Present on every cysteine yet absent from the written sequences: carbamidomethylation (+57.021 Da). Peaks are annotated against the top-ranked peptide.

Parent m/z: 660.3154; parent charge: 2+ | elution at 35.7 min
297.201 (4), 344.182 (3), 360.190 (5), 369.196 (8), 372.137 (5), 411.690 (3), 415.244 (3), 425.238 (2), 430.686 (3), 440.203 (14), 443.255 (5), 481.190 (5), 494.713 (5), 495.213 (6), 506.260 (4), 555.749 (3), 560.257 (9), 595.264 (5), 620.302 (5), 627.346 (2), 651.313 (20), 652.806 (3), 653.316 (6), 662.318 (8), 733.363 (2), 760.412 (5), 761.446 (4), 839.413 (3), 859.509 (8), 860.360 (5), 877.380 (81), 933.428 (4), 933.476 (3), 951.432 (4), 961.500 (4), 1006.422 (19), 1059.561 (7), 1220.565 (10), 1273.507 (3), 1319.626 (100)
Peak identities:
369.196: y3 +HGR
506.260: y4 +H
620.302: y5 +N
877.380: y7 +PC
1006.422: y8 +E
560.257: y9^2+ +L
1220.565: y10 +T
443.255: b4
951.432: b8
860.360: y7-NH3
430.686: y7-NH3^2+
494.713: y8-H2O^2+
495.213: y8-NH3^2+
425.238: b4-H2O
933.428: b8-H2O
651.313: parent-H2O^2+
1319.626: parent
344.182: int TLE
Peptide call: VTLEPCNHHGR [0.99]
Modifications: only the fixed ones | Theoretical neutral mass: 1318.6201 Da | Precursor mass error: -2.9 ppm | Intensity explained: 74% | Bond coverage: 7 of 10 | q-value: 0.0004 | Source protein: Riboflavin biosynthesis protein RibD (CCNA_00929, A0A0H3C5Y7) | Residues: 83-93 | Taxon: Caulobacter vibrioides | Order not shown by the fragments: P5-C6, H9-R11

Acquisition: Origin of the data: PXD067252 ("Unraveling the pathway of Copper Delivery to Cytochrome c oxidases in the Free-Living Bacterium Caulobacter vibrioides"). The sample derives from Caulobacter vibrioides NA1000. Sample conditions: strain: NA1000; material: whole cells. Cleavage enzyme: trypsin. The peptides were measured on timsTOF Pro.